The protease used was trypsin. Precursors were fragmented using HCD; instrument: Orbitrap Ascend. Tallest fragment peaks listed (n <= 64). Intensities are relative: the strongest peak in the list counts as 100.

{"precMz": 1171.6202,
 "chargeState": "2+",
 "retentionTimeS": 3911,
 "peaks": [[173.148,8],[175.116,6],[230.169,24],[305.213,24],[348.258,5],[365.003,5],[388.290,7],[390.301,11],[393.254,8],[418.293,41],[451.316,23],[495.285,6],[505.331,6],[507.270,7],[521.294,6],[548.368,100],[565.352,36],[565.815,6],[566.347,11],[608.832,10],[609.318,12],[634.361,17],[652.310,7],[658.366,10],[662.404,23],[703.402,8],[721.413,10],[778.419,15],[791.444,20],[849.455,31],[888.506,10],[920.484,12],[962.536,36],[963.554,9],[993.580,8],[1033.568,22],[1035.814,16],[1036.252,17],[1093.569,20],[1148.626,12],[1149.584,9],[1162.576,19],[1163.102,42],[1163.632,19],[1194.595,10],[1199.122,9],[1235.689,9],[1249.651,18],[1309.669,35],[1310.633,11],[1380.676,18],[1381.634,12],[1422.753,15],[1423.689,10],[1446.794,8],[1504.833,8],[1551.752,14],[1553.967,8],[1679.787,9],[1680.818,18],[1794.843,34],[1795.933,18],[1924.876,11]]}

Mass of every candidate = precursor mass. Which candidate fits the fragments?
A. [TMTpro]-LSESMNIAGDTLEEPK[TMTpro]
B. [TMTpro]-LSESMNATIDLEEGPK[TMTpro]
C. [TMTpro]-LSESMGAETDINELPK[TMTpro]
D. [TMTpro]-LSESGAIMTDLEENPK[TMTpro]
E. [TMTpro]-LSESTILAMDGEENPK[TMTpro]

D, i.e. [TMTpro]-LSESGAIMTDLEENPK[TMTpro]. Ion matches (b and y): 8 for A, 7 for B, 7 for C, 21 for D and 12 for E.

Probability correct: 99%
Ion assignments: 305.213 -> cleaved tag, 390.301 -> a1, 418.293 -> b1, 451.316 -> y1, 505.331 -> b2, 548.368 -> y2, 634.361 -> b3, 662.404 -> y3, 703.402 -> b4-H2O, 721.413 -> b4, 778.419 -> b5, 791.444 -> y4, 849.455 -> b6, 920.484 -> y5, 962.536 -> b7, 1033.568 -> y6, 1093.569 -> b8, 1148.626 -> y7, 1163.102 -> p-NH3 2+, 1249.651 -> y8, 1309.669 -> b10, 1380.676 -> y9, 1422.753 -> b11, 1551.752 -> b12, 1680.818 -> b13, 1794.843 -> b14